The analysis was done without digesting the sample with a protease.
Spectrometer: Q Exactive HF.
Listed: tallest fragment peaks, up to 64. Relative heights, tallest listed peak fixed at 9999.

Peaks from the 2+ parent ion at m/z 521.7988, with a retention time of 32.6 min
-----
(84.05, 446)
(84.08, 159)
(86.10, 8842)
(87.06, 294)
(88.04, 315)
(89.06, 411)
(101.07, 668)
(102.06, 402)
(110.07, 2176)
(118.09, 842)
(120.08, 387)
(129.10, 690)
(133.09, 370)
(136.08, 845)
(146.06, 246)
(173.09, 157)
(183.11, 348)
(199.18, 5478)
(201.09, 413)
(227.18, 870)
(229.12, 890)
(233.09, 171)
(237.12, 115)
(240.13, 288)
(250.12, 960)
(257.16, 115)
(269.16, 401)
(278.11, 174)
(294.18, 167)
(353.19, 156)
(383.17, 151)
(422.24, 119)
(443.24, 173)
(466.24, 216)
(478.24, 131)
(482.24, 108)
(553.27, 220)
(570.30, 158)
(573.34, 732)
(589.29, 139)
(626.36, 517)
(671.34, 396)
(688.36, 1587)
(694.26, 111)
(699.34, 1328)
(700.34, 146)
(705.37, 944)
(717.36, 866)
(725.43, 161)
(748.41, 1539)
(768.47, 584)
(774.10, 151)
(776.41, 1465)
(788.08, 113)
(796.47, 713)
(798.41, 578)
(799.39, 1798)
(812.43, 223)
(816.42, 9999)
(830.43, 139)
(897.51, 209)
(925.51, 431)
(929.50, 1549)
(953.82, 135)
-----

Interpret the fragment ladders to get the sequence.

The uncharged mass of the precursor at m/z 521.7988 (2+) is 1041.583 Da.

Series: y; read from: C-terminus; start: water plus a proton (19.018):
y1 118.09: +99.07 = V
y(n) 573.34: +455.25 = a gap that this step does not resolve
y(n) 688.36: +115.02 = D
y(n) 816.42: +128.06 = Q
y(n) 929.50: +113.08 = L/I
Delta (MH+ - last y): 113.09 = L/I

b series read N-terminus first; origin at a proton (1.007):
b2 227.18: +226.17 = possibly L/I + L/I
b(n) 626.36: +399.18 = a gap that this step does not resolve
b(n) 725.43: +99.07 = V
b(n) 796.47: +71.04 = A
b(n) 925.51: +129.04 = E
Taking water and the last b ion from MH+ leaves 99.07 = V

The complement of y 573.34 lies 156.10 from b 626.36: R

Peptide match LIQDRVAEV; calc. mass 1041.582 Da. These steps cannot tell L from I.

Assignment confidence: 0.99
Peak assignments:
* 118.09 = y(1)
* 573.34 = y(5)
* 688.36 = y(6)
* 816.42 = y(7)
* 929.50 = y(8)
* 227.18 = b(2)
* 626.36 = b(5)
* 725.43 = b(6)
* 796.47 = b(7)
* 925.51 = b(8)
* 229.12 = y(2)-H2O
* 798.41 = y(7)-H2O
* 799.39 = y(7)-NH3
* 199.18 = a(2)
* 768.47 = a(7)
* 897.51 = a(8)
* 173.09 = AE-CO internal
* 201.09 = AE internal
* 84.05 = imm(E-H2O)
* 86.10 = imm(L/I)
* 88.04 = imm(D)
* 101.07 = imm(Q)
* 102.06 = imm(E)